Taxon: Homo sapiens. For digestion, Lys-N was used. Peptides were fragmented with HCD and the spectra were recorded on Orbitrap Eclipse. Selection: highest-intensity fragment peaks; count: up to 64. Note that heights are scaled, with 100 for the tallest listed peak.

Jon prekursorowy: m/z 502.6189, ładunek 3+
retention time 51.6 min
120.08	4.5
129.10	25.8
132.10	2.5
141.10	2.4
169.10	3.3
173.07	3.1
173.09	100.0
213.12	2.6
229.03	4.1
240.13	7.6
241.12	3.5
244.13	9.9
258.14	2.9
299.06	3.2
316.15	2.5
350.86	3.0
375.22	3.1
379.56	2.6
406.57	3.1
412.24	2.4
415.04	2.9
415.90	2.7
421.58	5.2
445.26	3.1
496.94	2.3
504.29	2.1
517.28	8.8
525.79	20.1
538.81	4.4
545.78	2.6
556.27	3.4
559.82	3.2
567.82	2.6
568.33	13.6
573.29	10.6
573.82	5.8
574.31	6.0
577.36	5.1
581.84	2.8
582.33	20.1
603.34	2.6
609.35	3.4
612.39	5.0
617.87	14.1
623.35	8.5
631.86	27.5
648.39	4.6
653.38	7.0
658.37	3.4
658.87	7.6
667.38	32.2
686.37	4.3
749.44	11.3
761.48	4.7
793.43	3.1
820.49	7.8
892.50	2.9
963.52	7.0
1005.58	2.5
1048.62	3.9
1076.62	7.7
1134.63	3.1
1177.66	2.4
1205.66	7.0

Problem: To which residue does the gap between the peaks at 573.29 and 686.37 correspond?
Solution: Observed 113.08, residue mass 113.08, matched to leucine or isoleucine (L/I).

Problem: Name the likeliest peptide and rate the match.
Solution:
1. KELSDIAHRIVAPG (confidence 99%)

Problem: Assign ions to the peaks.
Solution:
internal AP-CO	141.10
internal AP	169.10
y2+	173.09
b2-H2O+	240.13
b2-NH3+	241.12
y3+	244.13
b2+	258.14
internal LSD	316.15
y7++	375.22
precursor-NH3+++	496.94
b9-NH3++	517.28
b9++	525.79
b5+	573.29
b10-NH3++	573.82
b10++	582.33
y6+	612.39
b11-NH3++	623.35
b11++	631.86
b12-H2O++	658.37
b12-NH3++	658.87
b12++	667.38
b6+	686.37
y7+	749.44
y8+	820.49

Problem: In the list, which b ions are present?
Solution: b2, b5, b6, b9, b10, b11 and b12.

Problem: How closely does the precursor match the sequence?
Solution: The expected m/z is 502.6193, making the error -0.9 ppm.

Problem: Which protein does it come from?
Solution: Fructose-bisphosphate aldolase A (ALDOA, P04075), residues 14 to 27.